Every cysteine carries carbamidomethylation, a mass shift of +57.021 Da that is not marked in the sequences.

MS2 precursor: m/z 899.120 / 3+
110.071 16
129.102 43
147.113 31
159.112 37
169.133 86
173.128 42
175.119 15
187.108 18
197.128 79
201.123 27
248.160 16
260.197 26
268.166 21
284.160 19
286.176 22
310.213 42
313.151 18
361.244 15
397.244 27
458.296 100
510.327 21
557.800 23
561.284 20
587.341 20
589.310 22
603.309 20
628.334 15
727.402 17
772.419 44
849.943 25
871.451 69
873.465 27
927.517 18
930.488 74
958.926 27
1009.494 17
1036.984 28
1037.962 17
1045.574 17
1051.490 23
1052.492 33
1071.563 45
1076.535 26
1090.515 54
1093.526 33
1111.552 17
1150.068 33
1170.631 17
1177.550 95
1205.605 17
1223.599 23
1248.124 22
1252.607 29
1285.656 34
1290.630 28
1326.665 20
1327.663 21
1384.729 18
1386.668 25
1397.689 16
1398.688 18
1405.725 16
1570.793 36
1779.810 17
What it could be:
#1 LSPVILGVHGGSQCLSCGTGQEPTLK: 99%
Modified residues: only the fixed ones; Elemental formula: C114H191N33O38S2; Calculated mass: 2694.3469 Da; Backbone bonds with an ion: 17 of 25; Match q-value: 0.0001; Precursor neutral mass: 2694.338 Da
Peaks accounted for: y1 147.11; y2 260.20; y3 361.24; y4 458.30; y5 587.34; y7 772.42; y8 873.47; y9 930.49; y10 1090.52; y11 1177.55; y12 1290.63; y17 1779.81; y18^2+ 958.93; y20^2+ 1036.98; y21^2+ 1093.53; y22^2+ 1150.07; y24^2+ 1248.12; b2 201.12; b4 397.24; b5 510.33; b14 1405.73; y1-H2O 129.10; a2 173.13; PV-CO internal 169.13; PV internal 197.13; SPV internal 284.16; PVI internal 310.21; immonium H 110.07

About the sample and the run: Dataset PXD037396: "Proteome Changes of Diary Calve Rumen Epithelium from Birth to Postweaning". Sample: Bos taurus. Digestion of the proteins employed trypsin. Run on Q Exactive HF, fragmented with HCD.